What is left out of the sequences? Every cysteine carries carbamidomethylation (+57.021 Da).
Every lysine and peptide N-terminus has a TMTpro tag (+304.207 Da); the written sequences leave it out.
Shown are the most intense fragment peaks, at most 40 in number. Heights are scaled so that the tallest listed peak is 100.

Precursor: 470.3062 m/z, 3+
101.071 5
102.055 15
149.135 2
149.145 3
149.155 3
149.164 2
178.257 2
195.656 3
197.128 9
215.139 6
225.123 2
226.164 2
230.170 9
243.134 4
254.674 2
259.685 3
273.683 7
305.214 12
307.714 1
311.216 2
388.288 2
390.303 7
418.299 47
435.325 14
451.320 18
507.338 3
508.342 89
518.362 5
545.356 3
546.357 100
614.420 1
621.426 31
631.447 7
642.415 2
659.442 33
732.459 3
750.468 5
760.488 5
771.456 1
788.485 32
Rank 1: LQIELGK
Chance of being right: 0.50
Could also be: LQIEIGK (0.50)
The I/L forms fit the peaks equally well.
Neutral mass: 1407.897 Da
Peak annotations (best match): immonium Q = 101.071; immonium E = 102.055; internal IE-CO = 215.139; internal IE-H2O = 225.123; y1^2 = 226.164; internal IE = 243.134; y2^2 = 254.674; whole tag = 305.214; y3^2 = 311.216; a1 = 390.303; b1 = 418.299; y1 = 451.320; y2 = 508.342; a2 = 518.362; b2 = 546.357; y3 = 621.426; a3 = 631.447; b3-NH3 = 642.415; b3 = 659.442; y4-H2O = 732.459; y4 = 750.468; a4 = 760.488; b4-NH3 = 771.456; b4 = 788.485

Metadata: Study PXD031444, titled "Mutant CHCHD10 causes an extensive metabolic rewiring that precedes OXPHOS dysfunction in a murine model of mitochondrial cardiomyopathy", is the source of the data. The analysed material came from Mus musculus. Proteolysis was carried out with trypsin. Instrument used: Orbitrap Fusion Lumos. Fragmentation used: HCD.